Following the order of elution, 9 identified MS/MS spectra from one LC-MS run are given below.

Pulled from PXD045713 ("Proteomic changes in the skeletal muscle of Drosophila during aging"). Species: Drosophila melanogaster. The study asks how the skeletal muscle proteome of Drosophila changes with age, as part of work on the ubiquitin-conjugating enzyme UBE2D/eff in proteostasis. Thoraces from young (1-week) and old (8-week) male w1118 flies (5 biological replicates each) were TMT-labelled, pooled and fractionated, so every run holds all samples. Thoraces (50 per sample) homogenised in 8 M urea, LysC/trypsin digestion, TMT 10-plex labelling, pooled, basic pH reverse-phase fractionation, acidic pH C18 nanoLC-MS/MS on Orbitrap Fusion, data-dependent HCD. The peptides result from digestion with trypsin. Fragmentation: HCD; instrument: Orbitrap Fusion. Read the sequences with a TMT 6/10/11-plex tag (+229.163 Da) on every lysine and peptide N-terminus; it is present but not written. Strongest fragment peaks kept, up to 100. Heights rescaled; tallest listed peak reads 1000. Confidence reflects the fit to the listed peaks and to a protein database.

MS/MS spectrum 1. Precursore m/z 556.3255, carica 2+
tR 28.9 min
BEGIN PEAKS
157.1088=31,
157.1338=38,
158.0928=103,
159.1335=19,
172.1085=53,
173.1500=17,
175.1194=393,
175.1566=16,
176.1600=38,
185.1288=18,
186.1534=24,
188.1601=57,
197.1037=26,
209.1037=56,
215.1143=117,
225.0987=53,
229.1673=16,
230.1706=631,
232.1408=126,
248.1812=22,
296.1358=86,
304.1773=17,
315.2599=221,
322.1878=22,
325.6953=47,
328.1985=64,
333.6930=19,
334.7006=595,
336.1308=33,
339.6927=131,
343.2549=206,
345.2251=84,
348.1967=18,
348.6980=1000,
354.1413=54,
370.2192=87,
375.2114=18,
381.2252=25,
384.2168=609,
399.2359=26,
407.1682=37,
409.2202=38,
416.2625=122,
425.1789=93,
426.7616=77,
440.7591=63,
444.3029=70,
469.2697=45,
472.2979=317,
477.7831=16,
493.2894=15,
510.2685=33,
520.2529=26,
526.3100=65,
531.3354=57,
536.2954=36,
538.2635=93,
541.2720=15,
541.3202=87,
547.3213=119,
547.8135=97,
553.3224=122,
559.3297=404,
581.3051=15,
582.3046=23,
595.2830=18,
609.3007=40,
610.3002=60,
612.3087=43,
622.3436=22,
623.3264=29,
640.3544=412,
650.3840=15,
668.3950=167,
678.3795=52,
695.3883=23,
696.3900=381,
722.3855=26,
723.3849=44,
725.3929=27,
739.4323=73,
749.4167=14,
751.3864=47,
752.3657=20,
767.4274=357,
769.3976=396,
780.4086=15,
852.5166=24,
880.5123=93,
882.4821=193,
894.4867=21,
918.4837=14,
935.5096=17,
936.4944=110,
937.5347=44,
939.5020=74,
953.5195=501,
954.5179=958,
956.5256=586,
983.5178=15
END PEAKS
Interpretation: IESHAIGR (0.99)
Explained intensity: 65%
Fragment assignments: 175.1194 y1+ | 232.1408 y2+ | 345.2251 y3+ | 416.2625 y4+ | 553.3224 y5+ | 640.3544 y6+ | 769.3976 y7+ | 343.2549 b1+ | 472.2979 b2+ | 559.3297 b3+ | 696.3900 b4+ | 348.6980 b4++ | 767.4274 b5+ | 384.2168 b5++ | 880.5123 b6+ | 440.7591 b6++ | 937.5347 b7+ | 469.2697 b7++ | 157.1088 y1-H2O+ | 158.0928 y1-NH3+ | 215.1143 y2-NH3+ | 328.1985 y3-NH3+ | 399.2359 y4-NH3+ | 536.2954 y5-NH3+ | 622.3436 y6-H2O+ | 623.3264 y6-NH3+ | 751.3864 y7-H2O+ | 752.3657 y7-NH3+ | 541.3202 b3-H2O+ | 678.3795 b4-H2O+ | 339.6927 b4-H2O++ | 749.4167 b5-H2O+ | 375.2114 b5-H2O++ | 315.2599 a1+ | 444.3029 a2+ | 531.3354 a3+ | 668.3950 a4+ | 739.4323 a5+ | 852.5166 a6+ | 547.3213 parent-H2O++ | 547.8135 parent-NH3++ | 157.1338 int AI-CO | 185.1288 int AI | 197.1037 int SH-CO | 209.1037 int HA | 225.0987 int SH | 296.1358 int SHA | 322.1878 int HAI | 336.1308 int ESH-H2O | 354.1413 int ESH | 409.2202 int SHAI | 425.1789 int ESHA | 230.1706 tag ion

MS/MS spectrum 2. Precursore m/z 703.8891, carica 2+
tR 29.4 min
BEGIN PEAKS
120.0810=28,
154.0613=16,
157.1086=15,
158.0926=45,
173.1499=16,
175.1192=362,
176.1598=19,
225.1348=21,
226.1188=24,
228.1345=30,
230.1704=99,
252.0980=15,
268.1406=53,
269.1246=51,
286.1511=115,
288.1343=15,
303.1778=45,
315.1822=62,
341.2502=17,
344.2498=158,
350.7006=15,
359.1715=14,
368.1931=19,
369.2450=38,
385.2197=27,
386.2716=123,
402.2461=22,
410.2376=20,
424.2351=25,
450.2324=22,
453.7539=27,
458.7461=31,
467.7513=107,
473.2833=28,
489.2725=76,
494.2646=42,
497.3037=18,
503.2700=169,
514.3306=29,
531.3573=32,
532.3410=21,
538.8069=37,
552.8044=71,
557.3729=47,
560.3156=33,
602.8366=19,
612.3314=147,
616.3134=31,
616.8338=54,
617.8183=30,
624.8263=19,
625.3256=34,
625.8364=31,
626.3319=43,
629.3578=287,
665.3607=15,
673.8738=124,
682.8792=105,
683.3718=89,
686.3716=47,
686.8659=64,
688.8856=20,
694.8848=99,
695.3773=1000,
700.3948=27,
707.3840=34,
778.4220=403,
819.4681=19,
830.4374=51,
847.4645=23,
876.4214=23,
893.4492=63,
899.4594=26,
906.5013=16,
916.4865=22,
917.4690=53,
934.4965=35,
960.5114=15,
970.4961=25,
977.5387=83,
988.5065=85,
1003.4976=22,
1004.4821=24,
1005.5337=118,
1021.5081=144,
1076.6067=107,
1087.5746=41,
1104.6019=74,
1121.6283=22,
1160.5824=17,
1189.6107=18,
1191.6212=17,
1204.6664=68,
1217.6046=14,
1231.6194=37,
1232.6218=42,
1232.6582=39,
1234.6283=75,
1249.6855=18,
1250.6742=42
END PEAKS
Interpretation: RQDAFSAVQR (0.99)
Explained intensity: 73% | From protein: Short stop, isoform H (shot, A1Z9J3)
Fragment assignments: 175.1192 y1+ | 303.1778 y2+ | 402.2461 y3+ | 473.2833 y4+ | 560.3156 y5+ | 707.3840 y6+ | 778.4220 y7+ | 893.4492 y8+ | 1021.5081 y9+ | 386.2716 b1+ | 514.3306 b2+ | 629.3578 b3+ | 700.3948 b4+ | 847.4645 b5+ | 424.2351 b5++ | 934.4965 b6+ | 467.7513 b6++ | 1005.5337 b7+ | 503.2700 b7++ | 1104.6019 b8+ | 552.8044 b8++ | 1232.6582 b9+ | 616.8338 b9++ | 157.1086 y1-H2O+ | 158.0926 y1-NH3+ | 286.1511 y2-NH3+ | 385.2197 y3-NH3+ | 876.4214 y8-NH3+ | 1003.4976 y9-H2O+ | 1004.4821 y9-NH3+ | 497.3037 b2-NH3+ | 612.3314 b3-NH3+ | 683.3718 b4-NH3+ | 830.4374 b5-NH3+ | 916.4865 b6-H2O+ | 917.4690 b6-NH3+ | 458.7461 b6-H2O++ | 988.5065 b7-NH3+ | 494.2646 b7-H2O++ | 1087.5746 b8-NH3+ | 819.4681 a5+ | 906.5013 a6+ | 977.5387 a7+ | 1076.6067 a8+ | 1204.6664 a9+ | 694.8848 parent-H2O++ | 695.3773 parent-NH3++ | 228.1345 int VQ | 120.0810 imm F | 230.1704 tag ion

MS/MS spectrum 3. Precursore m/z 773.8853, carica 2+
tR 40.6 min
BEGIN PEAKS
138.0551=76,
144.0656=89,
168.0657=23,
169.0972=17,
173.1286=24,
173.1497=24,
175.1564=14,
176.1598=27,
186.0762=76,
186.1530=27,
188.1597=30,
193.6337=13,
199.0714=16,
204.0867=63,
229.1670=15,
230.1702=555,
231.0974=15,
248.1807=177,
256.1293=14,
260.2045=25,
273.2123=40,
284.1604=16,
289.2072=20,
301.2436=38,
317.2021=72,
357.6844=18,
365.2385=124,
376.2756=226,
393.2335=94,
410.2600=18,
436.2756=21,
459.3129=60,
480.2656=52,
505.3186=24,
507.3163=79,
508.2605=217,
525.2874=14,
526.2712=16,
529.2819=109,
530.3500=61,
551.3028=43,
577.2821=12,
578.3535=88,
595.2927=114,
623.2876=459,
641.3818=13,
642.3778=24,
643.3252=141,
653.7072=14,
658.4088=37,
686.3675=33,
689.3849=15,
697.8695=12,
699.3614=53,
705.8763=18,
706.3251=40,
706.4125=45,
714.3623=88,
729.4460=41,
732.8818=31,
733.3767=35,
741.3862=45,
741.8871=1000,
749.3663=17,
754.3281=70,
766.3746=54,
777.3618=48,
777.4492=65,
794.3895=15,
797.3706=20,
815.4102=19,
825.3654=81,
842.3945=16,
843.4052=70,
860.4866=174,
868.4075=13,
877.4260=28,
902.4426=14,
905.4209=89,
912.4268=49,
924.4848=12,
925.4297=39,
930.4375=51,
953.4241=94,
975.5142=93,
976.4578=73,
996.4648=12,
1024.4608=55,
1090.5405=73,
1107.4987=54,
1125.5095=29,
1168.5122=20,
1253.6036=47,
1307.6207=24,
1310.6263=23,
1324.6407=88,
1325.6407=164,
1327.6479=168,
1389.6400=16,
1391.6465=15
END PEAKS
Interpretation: YDDM[+15.9949]AQAMK (0.98)
Explained intensity: 54% | From protein: 14-3-3 protein zeta (14-3-3zeta, P29310)
Fragment assignments: 376.2756 y1+ | 507.3163 y2+ | 578.3535 y3+ | 706.4125 y4+ | 777.4492 y5+ | 924.4848 y6+ | 393.2335 b1+ | 508.2605 b2+ | 623.2876 b3+ | 689.3849 y4-NH3+ | 860.4866 y6-CH4SO+ | 975.5142 y7-CH4SO+ | 1090.5405 y8-CH4SO+ | 706.3251 b4-CH4SO+ | 777.3618 b5-CH4SO+ | 905.4209 b6-CH4SO+ | 976.4578 b7-CH4SO+ | 1107.4987 b8-CH4SO+ | 365.2385 a1+ | 480.2656 a2+ | 595.2927 a3+ | 741.8871 parent-CH4SO++ | 230.1702 tag ion

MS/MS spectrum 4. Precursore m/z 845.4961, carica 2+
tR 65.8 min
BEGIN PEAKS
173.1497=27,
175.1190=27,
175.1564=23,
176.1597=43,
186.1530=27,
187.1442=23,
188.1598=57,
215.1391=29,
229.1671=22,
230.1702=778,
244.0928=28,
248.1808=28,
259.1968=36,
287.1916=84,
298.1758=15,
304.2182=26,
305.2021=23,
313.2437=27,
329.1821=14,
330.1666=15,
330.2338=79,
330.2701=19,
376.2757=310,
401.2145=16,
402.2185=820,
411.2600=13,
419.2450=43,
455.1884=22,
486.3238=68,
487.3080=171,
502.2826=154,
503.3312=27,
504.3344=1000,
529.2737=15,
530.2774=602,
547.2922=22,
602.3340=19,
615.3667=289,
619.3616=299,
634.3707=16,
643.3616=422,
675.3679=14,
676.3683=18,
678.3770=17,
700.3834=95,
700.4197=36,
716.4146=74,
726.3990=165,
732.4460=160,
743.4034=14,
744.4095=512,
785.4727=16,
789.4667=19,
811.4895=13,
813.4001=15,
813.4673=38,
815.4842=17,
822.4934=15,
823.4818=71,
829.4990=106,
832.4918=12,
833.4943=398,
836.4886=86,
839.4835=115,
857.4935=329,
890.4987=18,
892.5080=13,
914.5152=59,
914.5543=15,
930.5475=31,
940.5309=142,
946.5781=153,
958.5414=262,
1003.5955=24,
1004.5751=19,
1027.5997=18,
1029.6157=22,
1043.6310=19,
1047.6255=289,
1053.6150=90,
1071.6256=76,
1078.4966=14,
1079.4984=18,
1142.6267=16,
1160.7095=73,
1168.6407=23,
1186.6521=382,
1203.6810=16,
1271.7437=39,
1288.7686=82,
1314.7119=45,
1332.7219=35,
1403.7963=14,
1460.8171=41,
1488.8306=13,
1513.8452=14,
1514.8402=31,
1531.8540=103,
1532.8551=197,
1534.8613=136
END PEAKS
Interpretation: GDQITITIDQK (0.99)
Explained intensity: 83%
Fragment assignments: 376.2757 y1+ | 504.3344 y2+ | 619.3616 y3+ | 732.4460 y4+ | 833.4943 y5+ | 946.5781 y6+ | 1047.6255 y7+ | 1160.7095 y8+ | 1288.7686 y9+ | 1403.7963 y10+ | 287.1916 b1+ | 402.2185 b2+ | 530.2774 b3+ | 643.3616 b4+ | 744.4095 b5+ | 857.4935 b6+ | 958.5414 b7+ | 1071.6256 b8+ | 1186.6521 b9+ | 1314.7119 b10+ | 486.3238 y2-H2O+ | 487.3080 y2-NH3+ | 602.3340 y3-NH3+ | 815.4842 y5-H2O+ | 1029.6157 y7-H2O+ | 1271.7437 y9-NH3+ | 726.3990 b5-H2O+ | 839.4835 b6-H2O+ | 940.5309 b7-H2O+ | 1053.6150 b8-H2O+ | 1168.6407 b9-H2O+ | 259.1968 a1+ | 502.2826 a3+ | 615.3667 a4+ | 716.4146 a5+ | 829.4990 a6+ | 930.5475 a7+ | 1043.6310 a8+ | 836.4886 parent-H2O++ | 187.1442 int IT-CO | 215.1391 int IT | 244.0928 int DQ | 330.1666 int TID | 230.1702 tag ion

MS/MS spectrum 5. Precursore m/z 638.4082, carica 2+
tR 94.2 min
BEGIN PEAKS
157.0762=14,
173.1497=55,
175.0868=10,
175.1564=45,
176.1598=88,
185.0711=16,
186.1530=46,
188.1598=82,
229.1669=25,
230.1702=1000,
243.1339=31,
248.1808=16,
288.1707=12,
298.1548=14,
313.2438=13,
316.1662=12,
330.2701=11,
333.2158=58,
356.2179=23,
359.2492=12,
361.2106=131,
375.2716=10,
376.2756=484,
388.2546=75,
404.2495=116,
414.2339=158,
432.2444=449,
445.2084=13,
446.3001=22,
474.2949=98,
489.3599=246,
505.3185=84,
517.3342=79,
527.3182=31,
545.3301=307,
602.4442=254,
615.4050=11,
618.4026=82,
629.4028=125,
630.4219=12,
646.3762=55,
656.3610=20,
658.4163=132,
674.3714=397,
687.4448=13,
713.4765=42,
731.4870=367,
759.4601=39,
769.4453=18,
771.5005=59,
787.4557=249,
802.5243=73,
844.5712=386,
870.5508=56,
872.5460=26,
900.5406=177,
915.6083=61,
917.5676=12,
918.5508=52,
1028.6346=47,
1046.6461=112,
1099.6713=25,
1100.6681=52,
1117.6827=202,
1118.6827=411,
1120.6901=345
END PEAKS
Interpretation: MALLELK (0.99)
Explained intensity: 62%
Fragment assignments: 376.2756 y1+ | 489.3599 y2+ | 618.4026 y3+ | 731.4870 y4+ | 844.5712 y5+ | 915.6083 y6+ | 361.2106 b1+ | 432.2444 b2+ | 545.3301 b3+ | 658.4163 b4+ | 787.4557 b5+ | 900.5406 b6+ | 359.2492 y1-NH3+ | 713.4765 y4-H2O+ | 414.2339 b2-H2O+ | 527.3182 b3-H2O+ | 769.4453 b5-H2O+ | 333.2158 a1+ | 404.2495 a2+ | 517.3342 a3+ | 630.4219 a4+ | 759.4601 a5+ | 872.5460 a6+ | 629.4028 parent-H2O++ | 243.1339 int LE | 356.2179 int LLE | 230.1702 tag ion

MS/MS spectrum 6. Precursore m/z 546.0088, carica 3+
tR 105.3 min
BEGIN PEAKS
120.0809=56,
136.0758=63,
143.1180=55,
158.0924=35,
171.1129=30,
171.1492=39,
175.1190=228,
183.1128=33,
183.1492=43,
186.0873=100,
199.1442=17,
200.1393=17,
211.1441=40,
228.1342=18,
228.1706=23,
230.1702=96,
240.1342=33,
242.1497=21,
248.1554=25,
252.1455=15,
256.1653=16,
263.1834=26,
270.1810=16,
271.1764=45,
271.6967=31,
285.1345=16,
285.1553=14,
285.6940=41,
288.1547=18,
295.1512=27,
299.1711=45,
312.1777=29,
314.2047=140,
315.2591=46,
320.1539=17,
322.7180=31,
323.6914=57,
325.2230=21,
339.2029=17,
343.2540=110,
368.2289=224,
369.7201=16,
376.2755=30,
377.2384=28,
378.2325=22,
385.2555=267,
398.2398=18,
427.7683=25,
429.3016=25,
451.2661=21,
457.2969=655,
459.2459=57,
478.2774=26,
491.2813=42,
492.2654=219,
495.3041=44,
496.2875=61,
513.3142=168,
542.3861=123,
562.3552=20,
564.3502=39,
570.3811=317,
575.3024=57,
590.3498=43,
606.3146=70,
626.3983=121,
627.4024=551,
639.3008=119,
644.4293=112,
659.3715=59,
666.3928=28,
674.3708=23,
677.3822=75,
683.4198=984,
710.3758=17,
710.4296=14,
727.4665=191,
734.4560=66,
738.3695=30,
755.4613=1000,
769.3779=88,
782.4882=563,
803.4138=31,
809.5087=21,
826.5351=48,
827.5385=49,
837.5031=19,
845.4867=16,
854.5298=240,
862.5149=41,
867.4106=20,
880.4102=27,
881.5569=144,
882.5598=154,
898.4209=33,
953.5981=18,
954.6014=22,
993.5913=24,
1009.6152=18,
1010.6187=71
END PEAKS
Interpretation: INIGQVVGIQPLR (0.99)
Explained intensity: 77% | From protein: Uncharacterized protein, isoform C (mdcds_8484, M9PCP3)
Fragment assignments: 175.1190 y1+ | 385.2555 y3+ | 513.3142 y4+ | 626.3983 y5+ | 683.4198 y6+ | 782.4882 y7+ | 881.5569 y8+ | 1009.6152 y9+ | 343.2540 b1+ | 457.2969 b2+ | 570.3811 b3+ | 627.4024 b4+ | 755.4613 b5+ | 854.5298 b6+ | 953.5981 b7+ | 1010.6187 b8+ | 158.0924 y1-NH3+ | 271.1764 y2-NH3+ | 368.2289 y3-NH3+ | 495.3041 y4-H2O+ | 496.2875 y4-NH3+ | 666.3928 y6-NH3+ | 837.5031 b6-NH3+ | 993.5913 b8-NH3+ | 315.2591 a1+ | 429.3016 a2+ | 542.3861 a3+ | 727.4665 a5+ | 826.5351 a6+ | 143.1180 int IG-CO | 171.1129 int IG | 171.1492 int VV-CO | 183.1492 int PL-CO | 186.0873 int GQ | 199.1442 int VV | 200.1393 int NI-CO | 211.1441 int PL | 228.1342 int NI | 242.1497 int IQ | 256.1653 int VVG | 270.1810 int VGI | 285.1553 int NIG | 299.1711 int IGQ | 339.2029 int IQP | 398.2398 int IGQV | 230.1702 tag ion | 827.5385 a6+ M+1 | 882.5598 y8+ M+1 | 954.6014 b7+ M+1
Probably mixed in: GFGVSVQGIIIYR/3 at m/z 546.66, with 451.2661 y3+ | 491.2813 b3+ | 564.3502 y4+ | 590.3498 b4+ | 677.3822 b5+ | 734.4560 y6+ | 862.5149 y7+

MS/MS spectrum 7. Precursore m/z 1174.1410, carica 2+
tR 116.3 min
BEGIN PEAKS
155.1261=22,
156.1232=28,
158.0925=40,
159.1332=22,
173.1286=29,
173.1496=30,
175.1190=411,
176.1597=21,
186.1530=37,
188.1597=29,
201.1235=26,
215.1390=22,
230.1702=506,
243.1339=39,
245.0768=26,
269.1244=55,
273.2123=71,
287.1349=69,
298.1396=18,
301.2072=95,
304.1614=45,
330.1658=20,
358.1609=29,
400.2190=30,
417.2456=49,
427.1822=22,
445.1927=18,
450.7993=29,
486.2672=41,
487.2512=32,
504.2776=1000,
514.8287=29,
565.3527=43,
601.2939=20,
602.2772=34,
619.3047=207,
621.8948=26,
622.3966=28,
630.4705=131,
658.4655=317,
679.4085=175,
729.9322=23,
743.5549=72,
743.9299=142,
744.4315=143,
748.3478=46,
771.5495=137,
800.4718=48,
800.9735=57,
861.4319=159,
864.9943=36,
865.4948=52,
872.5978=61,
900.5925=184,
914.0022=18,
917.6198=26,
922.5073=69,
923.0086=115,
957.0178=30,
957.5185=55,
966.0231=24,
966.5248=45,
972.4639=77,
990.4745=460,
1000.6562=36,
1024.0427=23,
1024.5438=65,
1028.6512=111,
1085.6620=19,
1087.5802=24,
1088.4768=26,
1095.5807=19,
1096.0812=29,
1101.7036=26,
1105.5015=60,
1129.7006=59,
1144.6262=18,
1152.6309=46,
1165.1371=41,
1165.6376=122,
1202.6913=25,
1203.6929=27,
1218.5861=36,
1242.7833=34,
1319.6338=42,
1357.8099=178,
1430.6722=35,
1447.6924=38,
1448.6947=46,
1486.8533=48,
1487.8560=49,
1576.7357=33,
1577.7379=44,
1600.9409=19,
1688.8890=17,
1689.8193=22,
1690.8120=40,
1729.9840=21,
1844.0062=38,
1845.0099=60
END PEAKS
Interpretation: AKLEQTLDELEDSLER (0.99)
Explained intensity: 89%
Fragment assignments: 175.1190 y1+ | 304.1614 y2+ | 417.2456 y3+ | 504.2776 y4+ | 619.3047 y5+ | 748.3478 y6+ | 861.4319 y7+ | 990.4745 y8+ | 1105.5015 y9+ | 1218.5861 y10+ | 1319.6338 y11+ | 1447.6924 y12+ | 1576.7357 y13+ | 1689.8193 y14+ | 1024.0427 y15++ | 301.2072 b1+ | 658.4655 b2+ | 771.5495 b3+ | 900.5925 b4+ | 1028.6512 b5+ | 1129.7006 b6+ | 1242.7833 b7+ | 1357.8099 b8+ | 679.4085 b8++ | 1486.8533 b9+ | 743.9299 b9++ | 800.4718 b10++ | 864.9943 b11++ | 1844.0062 b12+ | 922.5073 b12++ | 966.0231 b13++ | 158.0925 y1-NH3+ | 287.1349 y2-NH3+ | 400.2190 y3-NH3+ | 486.2672 y4-H2O+ | 487.2512 y4-NH3+ | 601.2939 y5-H2O+ | 602.2772 y5-NH3+ | 972.4639 y8-H2O+ | 1088.4768 y9-NH3+ | 1430.6722 y12-NH3+ | 914.0022 b12-NH3++ | 957.0178 b13-H2O++ | 957.5185 b13-NH3++ | 273.2123 a1+ | 630.4705 a2+ | 743.5549 a3+ | 872.5978 a4+ | 1000.6562 a5+ | 1101.7036 a6+ | 1165.1371 parent-H2O++ | 1165.6376 parent-NH3++ | 173.1286 int SL-CO | 201.1235 int SL | 215.1390 int TL | 243.1339 int LE | 245.0768 int DE | 330.1658 int TLD | 358.1609 int LDE | 445.1927 int LEDS | 230.1702 tag ion | 744.4315 b9++ M+1 | 800.9735 b10++ M+1 | 865.4948 b11++ M+1 | 923.0086 b12++ M+1 | 966.5248 b13++ M+1 | 1448.6947 y12+ M+1 | 1487.8560 b9+ M+1 | 1577.7379 y13+ M+1 | 1690.8120 y14+ M+1 | 1845.0099 b12+ M+1

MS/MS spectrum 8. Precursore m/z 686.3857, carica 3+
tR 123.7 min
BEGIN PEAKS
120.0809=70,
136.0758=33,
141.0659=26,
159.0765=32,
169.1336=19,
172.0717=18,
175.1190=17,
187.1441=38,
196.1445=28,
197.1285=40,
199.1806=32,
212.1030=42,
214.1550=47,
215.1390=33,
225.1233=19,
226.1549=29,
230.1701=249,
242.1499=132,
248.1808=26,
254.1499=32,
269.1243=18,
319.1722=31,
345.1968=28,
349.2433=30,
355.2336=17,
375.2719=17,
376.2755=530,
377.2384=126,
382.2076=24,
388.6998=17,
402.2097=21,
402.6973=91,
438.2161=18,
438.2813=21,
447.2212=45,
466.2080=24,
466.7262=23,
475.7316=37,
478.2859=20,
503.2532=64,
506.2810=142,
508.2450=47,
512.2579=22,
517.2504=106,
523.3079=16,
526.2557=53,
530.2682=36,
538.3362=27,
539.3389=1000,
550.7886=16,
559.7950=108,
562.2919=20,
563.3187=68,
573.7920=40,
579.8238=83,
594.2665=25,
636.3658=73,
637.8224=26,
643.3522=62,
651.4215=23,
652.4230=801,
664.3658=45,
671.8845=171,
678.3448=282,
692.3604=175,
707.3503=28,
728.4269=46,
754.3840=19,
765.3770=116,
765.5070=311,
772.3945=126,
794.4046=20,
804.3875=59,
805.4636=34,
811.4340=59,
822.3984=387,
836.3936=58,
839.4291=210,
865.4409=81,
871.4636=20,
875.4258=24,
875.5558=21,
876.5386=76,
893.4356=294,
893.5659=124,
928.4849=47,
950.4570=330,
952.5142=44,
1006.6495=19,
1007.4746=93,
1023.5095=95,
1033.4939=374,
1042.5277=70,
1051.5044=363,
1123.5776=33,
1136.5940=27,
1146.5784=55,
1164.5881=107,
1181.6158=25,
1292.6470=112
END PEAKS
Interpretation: FWDSGAGTLQILYK (0.99)
Explained intensity: 68% | From protein: Tomosyn, isoform C (Tomosyn, Q9VYK6)
Fragment assignments: 376.2755 y1+ | 539.3389 y2+ | 652.4230 y3+ | 765.5070 y4+ | 893.5659 y5+ | 1006.6495 y6+ | 377.2384 b1+ | 563.3187 b2+ | 678.3448 b3+ | 765.3770 b4+ | 822.3984 b5+ | 893.4356 b6+ | 950.4570 b7+ | 1051.5044 b8+ | 1164.5881 b9+ | 1292.6470 b10+ | 876.5386 y5-NH3+ | 804.3875 b5-H2O+ | 875.4258 b6-H2O+ | 1033.4939 b8-H2O+ | 1146.5784 b9-H2O+ | 349.2433 a1+ | 794.4046 a5+ | 865.4409 a6+ | 1023.5095 a8+ | 1136.5940 a9+ | 141.0659 int GT-H2O | 159.0765 int GT | 187.1441 int TL-CO | 197.1285 int TL-H2O | 214.1550 int LQ-CO | 215.1390 int TL | 242.1499 int LQ | 355.2336 int LQI | 120.0809 imm F | 136.0758 imm Y | 230.1701 tag ion
Probably mixed in: FEWFINGVELQM[+15.9949]GSR/3 at m/z 686.68, with 175.1190 y1+ | 319.1722 y3+ | 466.2080 y4+ | 506.2810 b2+ | 594.2665 y5+ | 692.3604 b3+ | 707.3503 y6+ | 836.3936 y7+ | 839.4291 b4+ | 952.5142 b5+ | 1123.5776 b7+

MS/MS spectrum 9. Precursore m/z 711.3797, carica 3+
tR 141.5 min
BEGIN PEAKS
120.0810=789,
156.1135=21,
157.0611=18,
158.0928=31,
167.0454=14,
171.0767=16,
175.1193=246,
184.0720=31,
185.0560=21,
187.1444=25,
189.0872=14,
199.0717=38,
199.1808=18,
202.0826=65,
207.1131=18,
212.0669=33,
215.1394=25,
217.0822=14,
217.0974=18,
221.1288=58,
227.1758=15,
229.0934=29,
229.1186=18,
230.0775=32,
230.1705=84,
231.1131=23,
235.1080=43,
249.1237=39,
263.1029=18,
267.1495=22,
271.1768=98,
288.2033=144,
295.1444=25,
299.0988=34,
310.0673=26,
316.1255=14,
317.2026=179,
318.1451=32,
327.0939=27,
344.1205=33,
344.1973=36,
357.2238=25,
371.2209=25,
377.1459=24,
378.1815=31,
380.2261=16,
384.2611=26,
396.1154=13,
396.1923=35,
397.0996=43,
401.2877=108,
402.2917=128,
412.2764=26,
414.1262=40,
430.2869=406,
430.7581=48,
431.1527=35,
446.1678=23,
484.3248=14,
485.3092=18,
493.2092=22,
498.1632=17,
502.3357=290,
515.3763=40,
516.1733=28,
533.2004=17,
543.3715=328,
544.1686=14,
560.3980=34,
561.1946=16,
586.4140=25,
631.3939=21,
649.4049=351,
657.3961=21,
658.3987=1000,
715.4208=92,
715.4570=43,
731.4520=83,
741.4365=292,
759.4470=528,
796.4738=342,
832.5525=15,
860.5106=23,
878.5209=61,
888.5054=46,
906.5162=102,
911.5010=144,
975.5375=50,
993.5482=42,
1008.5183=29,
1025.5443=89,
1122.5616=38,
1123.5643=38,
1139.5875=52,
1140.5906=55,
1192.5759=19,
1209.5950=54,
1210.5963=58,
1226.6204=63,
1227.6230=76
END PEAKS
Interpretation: SILDTFSNNDFFTILR (0.99)
Explained intensity: 89% | From protein: Ca[2+] channel Muscle-specific alpha2/delta subunit, isoform A (Ca-Ma2d, Q8IP22)
Fragment assignments: 175.1193 y1+ | 288.2033 y2+ | 401.2877 y3+ | 502.3357 y4+ | 649.4049 y5+ | 796.4738 y6+ | 911.5010 y7+ | 1025.5443 y8+ | 1139.5875 y9+ | 1226.6204 y10+ | 317.2026 b1+ | 430.2869 b2+ | 543.3715 b3+ | 658.3987 b4+ | 759.4470 b5+ | 906.5162 b6+ | 993.5482 b7+ | 158.0928 y1-NH3+ | 271.1768 y2-NH3+ | 384.2611 y3-NH3+ | 484.3248 y4-H2O+ | 485.3092 y4-NH3+ | 631.3939 y5-H2O+ | 1008.5183 y8-NH3+ | 1122.5616 y9-NH3+ | 1209.5950 y10-NH3+ | 412.2764 b2-H2O+ | 741.4365 b5-H2O+ | 888.5054 b6-H2O+ | 975.5375 b7-H2O+ | 402.2917 a2+ | 515.3763 a3+ | 731.4520 a5+ | 878.5209 a6+ | 184.0720 int SN-H2O | 187.1444 int TI-CO | 189.0872 int DT-CO | 199.0717 int DT-H2O | 199.1808 int IL-CO | 202.0826 int SN | 207.1131 int FS-CO | 215.1394 int TI | 217.0822 int DT | 217.0974 int FS-H2O | 221.1288 int TF-CO | 227.1758 int IL | 229.0934 int NN | 229.1186 int LD | 230.0775 int ND | 231.1131 int TF-H2O | 235.1080 int FS | 249.1237 int TF | 263.1029 int DF | 267.1495 int FF-CO | 295.1444 int FF | 316.1255 int SNN | 344.1205 int NND | 377.1459 int NDF | 378.1815 int FFT-H2O | 396.1923 int FFT | 431.1527 int SNND | 120.0810 imm F | 230.1705 tag ion | 1123.5643 y9-NH3+ M+1 | 1140.5906 y9+ M+1 | 1210.5963 y10-NH3+ M+1 | 1227.6230 y10+ M+1